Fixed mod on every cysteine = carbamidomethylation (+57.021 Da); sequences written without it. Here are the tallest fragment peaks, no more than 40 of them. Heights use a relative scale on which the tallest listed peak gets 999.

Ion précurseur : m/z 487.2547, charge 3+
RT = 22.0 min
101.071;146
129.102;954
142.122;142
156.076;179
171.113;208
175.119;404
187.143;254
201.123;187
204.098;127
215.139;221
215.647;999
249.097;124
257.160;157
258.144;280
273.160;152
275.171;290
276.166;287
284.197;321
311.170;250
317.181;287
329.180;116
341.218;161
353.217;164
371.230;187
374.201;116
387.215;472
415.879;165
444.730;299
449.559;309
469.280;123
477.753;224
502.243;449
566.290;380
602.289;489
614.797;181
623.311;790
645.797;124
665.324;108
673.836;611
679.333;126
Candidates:
1) LTNKDDVEDVRR 99%
PTMs: none; Theoretical neutral mass: 1458.7427 Da; Intensity explained: 53%; Bond coverage: 9 of 11; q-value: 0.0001; Residues whose order the peaks leave open: V7-E8, V10-R11
What each peak is:
175.119 y1
187.143 a2
215.139 b2
215.647 y3++
273.160 y4++
311.170 b3-H2O
329.180 b3
387.215 y6++
415.879 y10+++
444.730 y7++
449.559 y11+++
502.243 y8++
566.290 y9++
614.797 y10-NH3++
623.311 y10++
665.324 y11-NH3++
673.836 y11++

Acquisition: Sample organism: Marchantia polymorpha. Recorded for this sample: run type: fraction series; material: thallus with rhizoids; pooled conditions: Tak-1, Tak-2, Mpfer-1, Mpmri-1; extract: strong cation exchange fractionation; fraction: SCX fraction 7. The peptides result from digestion with trypsin. Instrument: Q Exactive Plus, HCD.